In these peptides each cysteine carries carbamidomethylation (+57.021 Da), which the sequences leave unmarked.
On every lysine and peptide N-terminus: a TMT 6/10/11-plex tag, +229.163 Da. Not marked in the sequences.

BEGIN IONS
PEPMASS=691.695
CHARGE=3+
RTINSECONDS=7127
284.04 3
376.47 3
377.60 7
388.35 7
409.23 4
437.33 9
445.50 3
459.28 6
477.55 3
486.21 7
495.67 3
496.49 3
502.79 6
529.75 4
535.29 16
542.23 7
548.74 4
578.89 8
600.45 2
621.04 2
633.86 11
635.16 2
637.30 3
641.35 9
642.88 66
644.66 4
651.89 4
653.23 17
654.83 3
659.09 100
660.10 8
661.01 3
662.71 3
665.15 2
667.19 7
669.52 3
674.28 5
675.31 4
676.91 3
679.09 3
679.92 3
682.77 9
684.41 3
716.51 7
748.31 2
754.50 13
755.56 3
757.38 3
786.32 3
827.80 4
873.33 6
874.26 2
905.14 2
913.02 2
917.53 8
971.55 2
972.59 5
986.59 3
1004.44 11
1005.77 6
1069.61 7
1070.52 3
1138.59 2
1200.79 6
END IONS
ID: SPQVLYSPVSPLS[+79.9663]PHR
ID confidence: 0.60
Alternative assignments: SPQVLYSPVS[+79.9663]PLSPHR (0.40)
Same sequence; the site is what is uncertain.
Protein: Protein bassoon (Bsn, O88737) | Precursor neutral mass: 2072.063 Da
Ion assignments, taking the likeliest candidate: 409.23 -> y3, 786.32 -> y6, 873.33 -> y7, 437.33 -> y7 2+, 972.59 -> y8, 1069.61 -> y9, 535.29 -> y9 2+, 578.89 -> y10 2+, 641.35 -> b4, 754.50 -> b5, 917.53 -> b6, 1004.44 -> b7, 1200.79 -> b9, 971.55 -> y9-H3PO4, 529.75 -> y10-H3PO4 2+, 659.09 -> precursor-H3PO4 3+, 755.56 -> b5 M+1, 874.26 -> y7 M+1, 1070.52 -> y9 M+1

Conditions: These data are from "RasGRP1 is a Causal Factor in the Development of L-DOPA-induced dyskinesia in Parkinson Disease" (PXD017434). Biological source: Mus musculus. Striatum lysed in RIPA, acetone precipitated, reduced/alkylated, trypsin digested, TMT labelled and pooled; phosphopeptides enriched with Fe-NTA; nanoLC on PepMap C18 (240 min gradient), Orbitrap Fusion SPS-MS3. Recorded for this sample: material: striatum; treatment: L-DOPA; extract: phosphopeptide enrichment (Fe-NTA). Digestion enzyme: trypsin. The peptide ions were fragmented by CID; the mass spectrometer was Orbitrap Fusion. MS2 resolution: low (0.5 m/z tolerance).